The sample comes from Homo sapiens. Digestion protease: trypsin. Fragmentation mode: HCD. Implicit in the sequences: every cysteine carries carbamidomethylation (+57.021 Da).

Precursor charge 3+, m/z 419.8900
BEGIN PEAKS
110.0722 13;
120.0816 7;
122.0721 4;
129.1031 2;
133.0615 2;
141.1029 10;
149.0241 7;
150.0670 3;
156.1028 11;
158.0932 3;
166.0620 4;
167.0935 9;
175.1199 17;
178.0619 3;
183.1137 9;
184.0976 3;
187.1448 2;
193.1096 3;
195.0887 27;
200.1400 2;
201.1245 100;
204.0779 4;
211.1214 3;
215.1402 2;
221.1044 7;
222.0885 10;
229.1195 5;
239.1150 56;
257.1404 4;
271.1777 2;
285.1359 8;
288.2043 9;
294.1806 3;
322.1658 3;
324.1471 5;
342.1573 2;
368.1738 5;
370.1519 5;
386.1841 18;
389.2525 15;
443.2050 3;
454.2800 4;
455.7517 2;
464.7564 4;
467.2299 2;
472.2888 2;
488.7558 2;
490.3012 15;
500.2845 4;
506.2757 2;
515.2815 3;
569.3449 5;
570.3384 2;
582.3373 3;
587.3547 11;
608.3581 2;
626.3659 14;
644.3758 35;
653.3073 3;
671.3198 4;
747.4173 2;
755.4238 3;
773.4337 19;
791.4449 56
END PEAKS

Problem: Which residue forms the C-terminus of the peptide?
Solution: Arginine, R.

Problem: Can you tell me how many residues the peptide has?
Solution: Its length is 11 residues.

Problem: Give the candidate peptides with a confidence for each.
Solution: N[Deamidated]ITHFGPTTLR - fairly confident

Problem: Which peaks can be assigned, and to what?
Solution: immonium H = 110.0722 | immonium F = 120.0816 | y1-NH3 = 158.0932 | y1 = 175.1199 | internal IT-CO = 187.1448 | a2 = 201.1245 | internal TH-CO = 211.1214 | internal IT = 215.1402 | internal TH-H2O = 221.1044 | b2 = 229.1195 | internal TH = 239.1150 | internal HF-CO = 257.1404 | y2-NH3 = 271.1777 | internal HF = 285.1359 | y2 = 288.2043 | y5^2+ = 294.1806 | internal HFG = 342.1573 | internal THF-H2O = 368.1738 | internal THF = 386.1841 | y3 = 389.2525 | internal THFG = 443.2050 | y8-H2O^2+ = 455.7517 | y8^2+ = 464.7564 | b4 = 467.2299 | y4-H2O = 472.2888 | y4 = 490.3012 | y9-H2O^2+ = 506.2757 | y9^2+ = 515.2815 | y5-H2O = 569.3449 | y5 = 587.3547 | y6-H2O = 626.3659 | y6 = 644.3758 | b6-H2O = 653.3073 | b6 = 671.3198 | y7-H2O = 773.4337 | y7 = 791.4449

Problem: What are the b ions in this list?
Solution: b2, b4 and b6.

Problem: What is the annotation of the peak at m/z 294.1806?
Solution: The m/z 294.1806 peak is y5^2+, meaning the last 5 residues (PTTLR), charge 2+.

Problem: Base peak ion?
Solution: For m/z 201.1245, the assignment is a2: the first 2 residues (NI), charge 1+, minus CO.